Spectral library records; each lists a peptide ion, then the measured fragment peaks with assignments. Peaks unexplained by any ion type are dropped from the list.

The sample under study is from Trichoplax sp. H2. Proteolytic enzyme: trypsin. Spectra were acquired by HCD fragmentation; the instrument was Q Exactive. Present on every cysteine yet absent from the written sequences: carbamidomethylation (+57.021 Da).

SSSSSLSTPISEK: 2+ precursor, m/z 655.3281
<pre>
mz=129.102 int=74 "y1-H2O"
mz=147.076 int=21 "a2"
mz=147.113 int=17 "y1"
mz=157.060 int=17 "b2-H2O"
mz=175.071 int=70 "b2"
mz=244.093 int=56 "b3-H2O"
mz=363.186 int=27 "y3"
mz=573.323 int=59 "y5"
mz=761.396 int=100 "y7"
mz=874.472 int=19 "y8"
mz=961.522 int=32 "y9"
</pre>
Assignment confidence: near certain, 99%